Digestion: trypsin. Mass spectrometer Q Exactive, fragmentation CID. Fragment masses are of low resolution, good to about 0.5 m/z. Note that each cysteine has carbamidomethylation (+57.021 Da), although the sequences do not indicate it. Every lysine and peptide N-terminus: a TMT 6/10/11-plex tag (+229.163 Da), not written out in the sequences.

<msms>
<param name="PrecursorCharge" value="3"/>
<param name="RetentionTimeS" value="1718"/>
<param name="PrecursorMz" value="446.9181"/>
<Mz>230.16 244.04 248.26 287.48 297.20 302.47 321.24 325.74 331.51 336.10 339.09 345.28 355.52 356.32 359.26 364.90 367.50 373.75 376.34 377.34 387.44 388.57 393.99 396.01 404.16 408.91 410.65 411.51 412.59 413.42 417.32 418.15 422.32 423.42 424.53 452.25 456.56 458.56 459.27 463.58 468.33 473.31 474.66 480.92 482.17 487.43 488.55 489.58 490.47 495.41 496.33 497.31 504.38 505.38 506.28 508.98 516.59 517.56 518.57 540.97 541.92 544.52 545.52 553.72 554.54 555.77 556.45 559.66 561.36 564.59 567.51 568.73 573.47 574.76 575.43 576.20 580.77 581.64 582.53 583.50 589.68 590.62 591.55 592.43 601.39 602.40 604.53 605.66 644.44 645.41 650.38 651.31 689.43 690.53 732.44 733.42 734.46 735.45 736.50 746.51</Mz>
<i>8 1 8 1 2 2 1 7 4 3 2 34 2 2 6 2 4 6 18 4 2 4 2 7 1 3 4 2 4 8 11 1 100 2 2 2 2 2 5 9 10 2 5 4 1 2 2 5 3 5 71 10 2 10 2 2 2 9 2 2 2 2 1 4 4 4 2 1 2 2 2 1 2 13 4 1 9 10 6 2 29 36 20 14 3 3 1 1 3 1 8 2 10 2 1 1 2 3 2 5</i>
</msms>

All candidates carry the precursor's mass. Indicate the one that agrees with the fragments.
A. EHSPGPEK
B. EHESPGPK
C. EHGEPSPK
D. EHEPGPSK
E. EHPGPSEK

Answer: E

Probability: 99%
Labelled peaks:
y1: 376.34
y2: 505.38
y3: 592.43
y4: 689.43
y4++: 345.28
y5: 746.51
y6++: 422.32
b2: 496.33
b4: 650.38
b4++: 325.74
a2: 468.33
y1 isotope: 377.34
b2 isotope: 497.31
y2 isotope: 506.28
b4 isotope: 651.31
y4 isotope: 690.53